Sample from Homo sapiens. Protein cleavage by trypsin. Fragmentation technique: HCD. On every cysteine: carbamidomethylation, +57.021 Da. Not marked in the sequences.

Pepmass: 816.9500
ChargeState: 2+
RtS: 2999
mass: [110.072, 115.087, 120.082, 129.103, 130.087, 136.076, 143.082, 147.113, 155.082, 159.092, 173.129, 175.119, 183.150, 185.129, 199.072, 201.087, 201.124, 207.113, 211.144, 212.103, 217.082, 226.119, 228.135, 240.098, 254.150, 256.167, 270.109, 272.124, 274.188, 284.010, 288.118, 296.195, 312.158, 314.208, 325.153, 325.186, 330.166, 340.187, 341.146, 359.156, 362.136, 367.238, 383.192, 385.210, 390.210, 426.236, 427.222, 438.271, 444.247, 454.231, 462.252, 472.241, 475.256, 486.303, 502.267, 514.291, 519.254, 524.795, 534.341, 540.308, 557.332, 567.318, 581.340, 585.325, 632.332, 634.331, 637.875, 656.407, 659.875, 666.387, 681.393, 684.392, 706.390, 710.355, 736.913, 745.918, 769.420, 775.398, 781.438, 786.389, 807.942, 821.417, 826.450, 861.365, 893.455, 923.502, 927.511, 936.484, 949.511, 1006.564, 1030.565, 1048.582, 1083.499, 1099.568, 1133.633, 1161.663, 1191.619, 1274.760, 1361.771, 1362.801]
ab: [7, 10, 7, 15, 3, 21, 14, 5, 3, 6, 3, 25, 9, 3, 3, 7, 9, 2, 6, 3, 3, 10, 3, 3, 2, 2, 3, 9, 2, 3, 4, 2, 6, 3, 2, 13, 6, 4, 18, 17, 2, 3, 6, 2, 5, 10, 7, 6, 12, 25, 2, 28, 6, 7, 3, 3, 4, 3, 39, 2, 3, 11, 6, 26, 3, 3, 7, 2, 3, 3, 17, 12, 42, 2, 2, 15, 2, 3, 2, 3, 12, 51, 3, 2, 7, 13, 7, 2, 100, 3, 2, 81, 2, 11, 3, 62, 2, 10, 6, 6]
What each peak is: 175.119 y1; 274.188 y2; 534.341 y4; 706.390 y6; 821.417 y7; 949.511 y8; 475.256 y8^2; 1048.582 y9; 524.795 y9^2; 1161.663 y10; 581.340 y10^2; 1274.760 y11; 637.875 y11^2; 1361.771 y12; 681.393 y12^2; 745.918 y13^2; 781.438 y14^2; 143.082 b2; 272.124 b3; 359.156 b4; 472.241 b5; 585.325 b6; 684.392 b7; 927.511 b9; 1099.568 b11; 1030.565 y9-H2O; 736.913 y13-H2O^2; 341.146 b4-H2O; 454.231 b5-H2O; 567.318 b6-H2O; 666.387 b7-H2O; 115.087 a2; 444.247 a5; 557.332 a6; 807.942 precursor-H2O^2; 173.129 SL-CO internal; 199.072 ES-H2O internal; 201.087 AE internal; 201.124 SL internal; 217.082 ES internal; 270.109 AES-H2O internal; 288.118 AES internal; 296.195 SLL-H2O internal; 312.158 ESL-H2O internal; 314.208 SLL internal; 330.166 ESL internal; 120.082 immonium F
Sequences that fit:
1) AAESLLVKDGDFLVR [0.99]
Chemical formula: C73H121N19O23
Cleavages seen: 12 of 14
From protein: SHC-transforming protein 4 (SHC4, Q6S5L8)
Species: Homo sapiens